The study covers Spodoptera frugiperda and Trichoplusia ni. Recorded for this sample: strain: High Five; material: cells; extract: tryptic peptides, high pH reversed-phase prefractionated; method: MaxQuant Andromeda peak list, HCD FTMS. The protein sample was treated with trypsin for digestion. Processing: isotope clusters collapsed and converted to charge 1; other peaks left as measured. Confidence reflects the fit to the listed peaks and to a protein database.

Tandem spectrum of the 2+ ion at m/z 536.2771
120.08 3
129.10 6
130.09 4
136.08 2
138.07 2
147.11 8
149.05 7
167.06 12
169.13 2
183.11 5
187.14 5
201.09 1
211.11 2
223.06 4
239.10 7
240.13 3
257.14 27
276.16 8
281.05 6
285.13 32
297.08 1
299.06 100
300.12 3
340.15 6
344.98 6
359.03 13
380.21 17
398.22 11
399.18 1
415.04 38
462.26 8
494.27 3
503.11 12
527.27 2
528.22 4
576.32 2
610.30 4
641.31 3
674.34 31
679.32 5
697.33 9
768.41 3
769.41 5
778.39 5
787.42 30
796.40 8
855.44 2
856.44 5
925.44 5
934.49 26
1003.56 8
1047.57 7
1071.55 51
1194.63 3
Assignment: HFLPDSVEK, 0.99
PTMs: none
Formula: C49H74N12O15
Error: -0.0 ppm
Matched intensity: 53%
Bonds covered: 7 of 8
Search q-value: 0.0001
Source protein: Arginine-hydroxylase NDUFAF5, mitochondrial (LOC113498678, A0A7E5W249)
Protein's organism: Trichoplusia ni
Neutral mass: 1070.540 Da
Order taken from the database: P4-D5
Peak labels:
  147.11 y1
  276.16 y2
  462.26 y4
  674.34 y6
  787.42 y7
  934.49 y8
  285.13 b2
  398.22 b3
  610.30 b5
  697.33 b6
  796.40 b7
  925.44 b8
  129.10 y1-H2O
  130.09 y1-NH3
  769.41 y7-H2O
  380.21 b3-H2O
  679.32 b6-H2O
  778.39 b7-H2O
  257.14 a2
  768.41 a7
  527.27 prec-H2O++
  1071.55 prec
  300.12 int. PDS
  120.08 imm F